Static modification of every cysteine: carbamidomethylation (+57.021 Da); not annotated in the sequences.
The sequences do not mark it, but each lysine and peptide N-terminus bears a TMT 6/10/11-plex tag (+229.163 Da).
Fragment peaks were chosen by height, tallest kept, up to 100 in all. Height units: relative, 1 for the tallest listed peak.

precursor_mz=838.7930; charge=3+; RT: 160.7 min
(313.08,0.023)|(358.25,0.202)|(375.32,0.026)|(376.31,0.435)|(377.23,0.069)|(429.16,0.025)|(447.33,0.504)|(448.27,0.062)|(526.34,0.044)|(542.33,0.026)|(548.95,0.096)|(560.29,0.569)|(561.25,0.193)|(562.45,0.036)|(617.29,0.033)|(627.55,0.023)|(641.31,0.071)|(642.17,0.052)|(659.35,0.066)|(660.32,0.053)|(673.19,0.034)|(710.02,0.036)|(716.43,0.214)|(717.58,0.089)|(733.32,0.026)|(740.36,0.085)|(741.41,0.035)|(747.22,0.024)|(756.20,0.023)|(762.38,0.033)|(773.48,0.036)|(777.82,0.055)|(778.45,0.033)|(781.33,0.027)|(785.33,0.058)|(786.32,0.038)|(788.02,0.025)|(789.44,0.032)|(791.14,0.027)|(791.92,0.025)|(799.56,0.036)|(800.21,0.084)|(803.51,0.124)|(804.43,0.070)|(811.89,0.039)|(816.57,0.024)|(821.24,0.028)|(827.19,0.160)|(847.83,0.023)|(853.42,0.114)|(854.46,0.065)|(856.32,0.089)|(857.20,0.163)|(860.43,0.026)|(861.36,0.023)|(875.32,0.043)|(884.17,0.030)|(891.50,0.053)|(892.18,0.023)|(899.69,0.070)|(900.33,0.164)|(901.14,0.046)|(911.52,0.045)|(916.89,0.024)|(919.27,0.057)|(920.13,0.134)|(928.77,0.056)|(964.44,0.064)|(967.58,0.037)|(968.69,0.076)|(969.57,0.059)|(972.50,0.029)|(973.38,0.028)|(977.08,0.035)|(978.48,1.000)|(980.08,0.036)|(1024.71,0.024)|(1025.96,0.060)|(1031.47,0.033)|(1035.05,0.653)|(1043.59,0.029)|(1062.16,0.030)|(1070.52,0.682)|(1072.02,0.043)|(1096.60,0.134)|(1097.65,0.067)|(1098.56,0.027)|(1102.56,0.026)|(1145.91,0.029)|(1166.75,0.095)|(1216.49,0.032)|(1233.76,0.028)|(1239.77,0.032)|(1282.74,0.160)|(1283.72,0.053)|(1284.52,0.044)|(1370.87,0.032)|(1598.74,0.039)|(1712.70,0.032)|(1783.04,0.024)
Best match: QPADVLNEWSNDLSGVLAK
Conf.: very high
Modifications: only the fixed ones
Molecular formula: C106[13C]8H182N26[15N]2O35
Monoisotopic mass: 2513.3531 Da
Explained intensity: 61%
Backbone bonds with an ion: 14 of 18
Measured neutral mass: 2513.357 Da
Order not fixed by the main ion series: P2-A3, S10-D12, G15-V16
Marked peaks: 376.31 y1+; 447.33 y2+; 560.29 y3+; 716.43 y5+; 803.51 y6+; 710.02 y11++; 358.25 b1+; 526.34 b3+; 641.31 b4+; 740.36 b5+; 853.42 b6+; 967.58 b7+; 1096.60 b8+; 548.95 b8++; 1282.74 b9+; 1598.74 b12+; 800.21 b12++; 856.32 b13++; 900.33 b14++; 978.48 b16++; 1070.52 b18++; 377.23 y1+ M+1; 448.27 y2+ M+1; 561.25 y3+ M+1; 717.58 y5+ M+1; 741.41 b5+ M+1; 804.43 y6+ M+1; 854.46 b6+ M+1; 1097.65 b8+ M+1; 1283.72 b9+ M+1

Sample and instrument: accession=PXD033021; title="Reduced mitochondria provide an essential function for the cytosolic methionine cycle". The sample comes from Paratrimastix pyriformis. Sample conditions: material: cells; tmt channels: differential centrifugation subcellular fractions (LOPIT). Digestion: trypsin. Spectra from Orbitrap Fusion, fragmentation method CID. Fragments were measured at unit resolution, so match them within 0.5 m/z.